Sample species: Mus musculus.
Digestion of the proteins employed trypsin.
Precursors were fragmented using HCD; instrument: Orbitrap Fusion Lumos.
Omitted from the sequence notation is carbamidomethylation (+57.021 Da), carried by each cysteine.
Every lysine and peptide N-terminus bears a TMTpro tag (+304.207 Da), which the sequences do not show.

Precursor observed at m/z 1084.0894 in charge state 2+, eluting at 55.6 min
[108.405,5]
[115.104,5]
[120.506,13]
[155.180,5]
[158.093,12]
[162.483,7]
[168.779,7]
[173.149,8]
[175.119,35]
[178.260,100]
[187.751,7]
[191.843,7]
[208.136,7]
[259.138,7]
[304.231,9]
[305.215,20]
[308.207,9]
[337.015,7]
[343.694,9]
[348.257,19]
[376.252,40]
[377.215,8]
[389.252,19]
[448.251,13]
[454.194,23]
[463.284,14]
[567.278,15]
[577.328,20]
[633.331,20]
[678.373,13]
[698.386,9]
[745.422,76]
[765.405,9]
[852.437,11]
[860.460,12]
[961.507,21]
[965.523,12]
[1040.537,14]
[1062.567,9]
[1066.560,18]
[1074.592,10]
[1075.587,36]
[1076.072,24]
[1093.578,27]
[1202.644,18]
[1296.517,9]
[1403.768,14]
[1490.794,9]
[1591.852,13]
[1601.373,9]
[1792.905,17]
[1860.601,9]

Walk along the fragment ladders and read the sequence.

Given a precursor m/z of 1084.0894 and a charge of 2+, the neutral mass equals 2166.164 Da.

y series from the C-terminal end, starting value H2O + H+ (19.018):
y1 175.119: +156.101 = R
y3 377.215: +202.096 = a gap that fits A + M, or T + T (order open)
y4 448.251: +71.036 = A
y6 633.331: +185.080 = a gap that fits A + N, or G + Q (order open)
y8 860.460: +227.129 = a gap that fits A + R, or L/I + N, or Q + V (order open)
y9 961.507: +101.047 = T
y10 1074.592: +113.085 = L/I
y11 1202.644: +128.052 = Q
From the final y ion to the full peptide (MH+): 964.53 = an unresolved gap

In the b series, reading runs from the N-terminus and begins at a proton (1.007):
b1 376.252: +375.245 = A with the terminal +304.21
b2 463.284: +87.032 = S
b3 577.328: +114.044 = N
b4 678.373: +101.045 = T
b5 765.405: +87.032 = S
b6 852.437: +87.032 = S
b7 965.523: +113.086 = L/I
b8 1093.578: +128.055 = Q

Partial sequence: ASNTSSLQLT{227.129}{185.080}A{202.096}R. L is written for L/I.

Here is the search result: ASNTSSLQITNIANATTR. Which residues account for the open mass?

The gap of 227.129 is NI, calculated 227.127.
The gap of 185.080 is AN, calculated 185.080.
The gap of 202.096 is TT, calculated 202.095.
Whole peptide: calculated 2166.157 Da, measured 2166.164.

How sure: very high
Interpreted peaks:
158.093  y1-NH3+
175.119  y1+
259.138  y2-NH3+
305.215  tag ion
348.257  a1+
376.252  b1+
377.215  y3+
448.251  y4+
463.284  b2+
577.328  b3+
633.331  y6+
678.373  b4+
765.405  b5+
852.437  b6+
860.460  y8+
961.507  y9+
965.523  b7+
1074.592  y10+
1093.578  b8+
1202.644  y11+